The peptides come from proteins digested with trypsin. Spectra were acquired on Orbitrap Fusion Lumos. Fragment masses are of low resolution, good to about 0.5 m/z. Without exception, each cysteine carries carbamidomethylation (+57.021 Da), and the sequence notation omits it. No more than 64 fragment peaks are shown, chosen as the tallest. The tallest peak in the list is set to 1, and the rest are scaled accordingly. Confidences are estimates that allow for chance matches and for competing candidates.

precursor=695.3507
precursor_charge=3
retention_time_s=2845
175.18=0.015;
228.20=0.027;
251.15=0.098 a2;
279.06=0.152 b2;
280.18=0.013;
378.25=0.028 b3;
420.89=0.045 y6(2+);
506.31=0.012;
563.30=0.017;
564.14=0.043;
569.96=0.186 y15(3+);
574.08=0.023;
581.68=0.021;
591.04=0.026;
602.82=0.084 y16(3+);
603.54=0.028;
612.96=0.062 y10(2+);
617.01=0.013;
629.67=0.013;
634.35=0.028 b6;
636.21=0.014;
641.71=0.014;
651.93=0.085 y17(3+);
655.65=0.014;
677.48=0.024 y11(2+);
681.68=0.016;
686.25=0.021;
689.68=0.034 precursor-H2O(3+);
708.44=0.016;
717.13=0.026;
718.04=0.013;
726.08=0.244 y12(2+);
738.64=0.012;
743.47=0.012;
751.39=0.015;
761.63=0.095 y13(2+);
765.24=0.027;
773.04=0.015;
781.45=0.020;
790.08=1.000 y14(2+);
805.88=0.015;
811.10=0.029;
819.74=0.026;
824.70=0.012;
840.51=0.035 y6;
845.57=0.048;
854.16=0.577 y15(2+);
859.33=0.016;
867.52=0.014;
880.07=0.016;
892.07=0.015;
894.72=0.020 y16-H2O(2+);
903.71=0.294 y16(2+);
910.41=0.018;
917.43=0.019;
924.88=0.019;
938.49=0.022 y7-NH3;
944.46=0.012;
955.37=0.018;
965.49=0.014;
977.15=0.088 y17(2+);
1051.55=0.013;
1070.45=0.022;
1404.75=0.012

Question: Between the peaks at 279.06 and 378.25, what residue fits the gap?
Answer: With a residue mass of 99.07, valine (V) matches the gap of 99.19.

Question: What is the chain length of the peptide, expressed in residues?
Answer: Residue count: 18.

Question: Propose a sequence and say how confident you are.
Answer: MFVKGAPEGVIDRCSYVR
Probability: 99%

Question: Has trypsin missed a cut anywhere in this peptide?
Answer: 2, namely after K4 and R13.

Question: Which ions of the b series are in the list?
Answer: b2, b3 and b6.

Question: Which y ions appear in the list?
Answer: y6, y10, y11, y12, y13, y14, y15, y16 and y17.